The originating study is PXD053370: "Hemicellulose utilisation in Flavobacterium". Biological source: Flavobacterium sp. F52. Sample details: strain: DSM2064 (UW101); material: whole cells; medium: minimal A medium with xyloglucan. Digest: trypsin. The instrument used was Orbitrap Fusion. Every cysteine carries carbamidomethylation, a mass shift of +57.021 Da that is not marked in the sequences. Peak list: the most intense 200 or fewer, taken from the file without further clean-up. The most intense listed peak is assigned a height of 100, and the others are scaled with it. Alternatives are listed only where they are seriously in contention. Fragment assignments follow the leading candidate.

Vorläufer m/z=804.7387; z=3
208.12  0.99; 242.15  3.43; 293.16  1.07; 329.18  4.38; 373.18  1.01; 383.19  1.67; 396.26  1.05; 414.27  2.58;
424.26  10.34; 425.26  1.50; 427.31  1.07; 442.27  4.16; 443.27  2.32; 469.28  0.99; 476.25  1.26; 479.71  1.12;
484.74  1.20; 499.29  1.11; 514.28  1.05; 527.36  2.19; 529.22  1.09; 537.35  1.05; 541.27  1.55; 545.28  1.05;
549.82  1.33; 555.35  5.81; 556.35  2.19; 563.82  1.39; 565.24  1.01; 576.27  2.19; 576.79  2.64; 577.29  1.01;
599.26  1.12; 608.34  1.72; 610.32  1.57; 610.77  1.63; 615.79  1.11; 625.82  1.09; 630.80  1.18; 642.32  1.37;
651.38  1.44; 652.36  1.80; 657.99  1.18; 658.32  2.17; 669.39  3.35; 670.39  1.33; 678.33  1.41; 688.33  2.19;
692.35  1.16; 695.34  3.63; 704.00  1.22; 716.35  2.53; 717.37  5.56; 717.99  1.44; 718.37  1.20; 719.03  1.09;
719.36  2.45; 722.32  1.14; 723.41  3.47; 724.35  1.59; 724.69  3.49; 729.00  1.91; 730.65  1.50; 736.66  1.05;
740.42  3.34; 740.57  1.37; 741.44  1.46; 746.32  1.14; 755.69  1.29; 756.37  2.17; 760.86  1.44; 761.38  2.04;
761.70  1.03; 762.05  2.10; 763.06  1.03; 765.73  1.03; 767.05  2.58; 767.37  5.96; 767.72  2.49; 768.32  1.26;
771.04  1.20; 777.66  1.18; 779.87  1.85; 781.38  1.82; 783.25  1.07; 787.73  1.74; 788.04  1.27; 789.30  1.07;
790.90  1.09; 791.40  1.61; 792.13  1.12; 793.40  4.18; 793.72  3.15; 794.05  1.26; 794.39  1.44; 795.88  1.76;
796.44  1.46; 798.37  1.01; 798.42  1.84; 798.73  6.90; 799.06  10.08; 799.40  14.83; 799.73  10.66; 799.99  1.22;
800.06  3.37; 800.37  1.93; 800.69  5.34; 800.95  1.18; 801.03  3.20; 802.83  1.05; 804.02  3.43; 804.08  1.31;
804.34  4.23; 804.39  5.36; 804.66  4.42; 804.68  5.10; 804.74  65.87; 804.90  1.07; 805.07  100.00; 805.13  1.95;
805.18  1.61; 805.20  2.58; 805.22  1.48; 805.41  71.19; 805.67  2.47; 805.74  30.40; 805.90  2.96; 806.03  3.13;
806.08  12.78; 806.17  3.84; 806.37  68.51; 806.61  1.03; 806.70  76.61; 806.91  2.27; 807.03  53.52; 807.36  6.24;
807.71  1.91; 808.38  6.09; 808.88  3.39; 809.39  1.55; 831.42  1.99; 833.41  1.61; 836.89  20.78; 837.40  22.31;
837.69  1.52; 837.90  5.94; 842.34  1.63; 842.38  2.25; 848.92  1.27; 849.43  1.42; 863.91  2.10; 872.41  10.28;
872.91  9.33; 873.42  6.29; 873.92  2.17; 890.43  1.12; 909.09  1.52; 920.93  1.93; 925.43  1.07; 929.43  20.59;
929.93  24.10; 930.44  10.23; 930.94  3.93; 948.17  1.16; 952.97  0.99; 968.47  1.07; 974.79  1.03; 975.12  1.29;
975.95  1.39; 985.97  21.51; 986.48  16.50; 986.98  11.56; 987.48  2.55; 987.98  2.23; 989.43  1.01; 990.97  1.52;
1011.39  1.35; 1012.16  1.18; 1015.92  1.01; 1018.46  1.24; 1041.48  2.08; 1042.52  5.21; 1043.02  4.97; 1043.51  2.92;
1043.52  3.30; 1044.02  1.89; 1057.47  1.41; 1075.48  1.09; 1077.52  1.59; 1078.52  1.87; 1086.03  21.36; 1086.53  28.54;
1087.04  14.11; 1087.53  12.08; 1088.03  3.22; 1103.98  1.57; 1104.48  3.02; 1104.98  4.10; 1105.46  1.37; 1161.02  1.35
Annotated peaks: 805.07 (p(3+)+i), 804.74 (p(3+)), 1086.53 (y20(2+)+i), 929.93 (y17(2+)+i), 837.40 (y15(2+)+i), 985.97 (y18(2+)), 1086.03 (y20(2+)), 836.89 (y15(2+)), 929.43 (y17(2+)), 986.48 (y18(2+)+i), 799.40 (p-H2O(3+)+2i), 1087.04 (y20(2+)+2i), 1087.53 (y20(2+)+3i), 986.98 (y18(2+)+2i), 799.73 (p-H2O(3+)+3i), 424.26 (b4-H2O), 872.41 (y16(2+)), 930.44 (y17(2+)+2i), 799.06 (p-H2O(3+)+i), 872.91 (y16(2+)+i), 798.73 (p-H2O(3+)), 873.42 (y16(2+)+2i), 808.38 (y14(2+)), 767.37 (y21(3+)+i), 837.90 (y15(2+)+2i), 555.35 (b5), 717.37 (y6), 1042.52 (y19(2+)), 1043.02 (y19(2+)+i), 329.18 (b3), 442.27 (b4), 930.94 (y17(2+)+3i), 724.69 (y20(3+)+i), 242.15 (b2), 808.88 (y14(2+)+i), 669.39 (b6), 740.42 (b7), 1043.52 (y19(2+)+2i), 1043.51 (y19(2+)+2i), 576.79 (y10(2+)), 414.27 (a4), 767.05 (y21(3+)), 987.48 (y18(2+)+3i), 767.72 (y21(3+)+2i), 443.27 (b4+i), 527.36 (a5), 556.35 (b5+i), 658.32 (y11(2+)), 873.92 (y16(2+)+3i), 831.42 (y7), 920.93 (y17-NH3(2+)), 1044.02 (y19(2+)+3i), 779.87 (y13(2+)), 652.36 (b6-NH3), 791.40 (b15(2+)), 724.35 (y20(3+)), 1077.52 (y20-NH3(2+)), 425.26 (b4-H2O+i), 651.38 (b6-H2O), 670.39 (b6+i), 484.74 (y8(2+)), 718.37 (y6+i), 968.47 (y8), 577.29 (y10(2+)+i)
Best candidate: LQSILNAGGENYAIHNPSTWAR
Conf.: 0.99
Other candidates: nothing close
Molecular formula: C106H162N32O33 | Precursor error: -1.6 ppm | Cleavages seen: 14 of 21 | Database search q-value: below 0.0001 | Precursor neutral mass: 2411.194 Da | Order not shown by the fragments: E10-N11, A13-I14, P17-R22